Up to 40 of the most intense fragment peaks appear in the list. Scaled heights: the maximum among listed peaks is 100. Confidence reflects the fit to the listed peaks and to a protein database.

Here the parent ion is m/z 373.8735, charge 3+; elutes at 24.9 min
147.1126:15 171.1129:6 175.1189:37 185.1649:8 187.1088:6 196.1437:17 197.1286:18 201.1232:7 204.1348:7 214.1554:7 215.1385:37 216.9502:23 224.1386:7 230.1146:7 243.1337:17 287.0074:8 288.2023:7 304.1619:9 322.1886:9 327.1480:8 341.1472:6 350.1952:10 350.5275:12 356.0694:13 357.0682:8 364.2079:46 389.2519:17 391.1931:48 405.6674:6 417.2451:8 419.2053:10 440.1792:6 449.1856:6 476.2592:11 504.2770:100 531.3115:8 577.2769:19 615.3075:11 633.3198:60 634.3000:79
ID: APGAFHVVHGK 0.65
Observed mass: 1118.599 Da
Ions assigned: 147.1126 is y1; 204.1348 is y2; 476.2592 is y9^2+; 350.1952 is y10^3+; 187.1088 is y2-17; 350.5275 is y10^3+ M+1

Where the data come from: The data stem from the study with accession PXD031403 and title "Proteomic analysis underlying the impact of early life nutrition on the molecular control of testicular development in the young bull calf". The biological source of the sample is Bos taurus. Sample details: material: testes parenchyma. Cleaved with trypsin. Run on Q Exactive, fragmented with HCD.